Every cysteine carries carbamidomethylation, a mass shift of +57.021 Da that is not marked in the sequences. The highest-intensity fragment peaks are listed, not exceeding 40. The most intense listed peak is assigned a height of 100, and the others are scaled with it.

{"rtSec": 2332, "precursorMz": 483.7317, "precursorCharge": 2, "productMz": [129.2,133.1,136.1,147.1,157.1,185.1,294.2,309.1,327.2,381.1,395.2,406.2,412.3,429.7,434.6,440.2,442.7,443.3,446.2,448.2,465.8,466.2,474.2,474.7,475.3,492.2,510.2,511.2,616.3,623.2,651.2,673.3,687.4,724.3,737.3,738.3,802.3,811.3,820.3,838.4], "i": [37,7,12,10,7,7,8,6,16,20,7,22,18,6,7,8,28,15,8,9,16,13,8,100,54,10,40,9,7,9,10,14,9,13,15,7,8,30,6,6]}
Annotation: 147.1 (y1 +K), 294.2 (y2 +M[Oxidation]), 381.1 (y3 +S), 510.2 (y4 +E), 623.2 (y5 +I), 737.3 (y6 +N), 838.4 (y7 +T), 673.3 (b6), 820.3 (b7 +M[Oxidation]), 129.2 (y1-18), 492.2 (y4-18), 327.2 (b3-17), 440.2 (b4-17), 802.3 (b7-18), 474.7 (precursor-18^2), 511.2 (y4+i), 738.3 (y6+i)
Proposed peptides:
1. QTNIESM[Oxidation]K (prob. 99%)
PTMs: oxidation on M7; Monoisotopic mass: 965.4488 Da; Matched intensity: 50%; Bond coverage: 7 of 7; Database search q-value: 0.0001; Organism: Mus musculus; Precursor neutral mass: 965.449 Da; Order not shown by the fragments: none

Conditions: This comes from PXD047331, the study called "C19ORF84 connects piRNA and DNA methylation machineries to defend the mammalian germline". The sample was taken from Mus musculus. Enzyme: trypsin. Acquisition details: instrument Orbitrap Fusion Lumos, fragmentation HCD. MS2 resolution: low (0.5 m/z tolerance).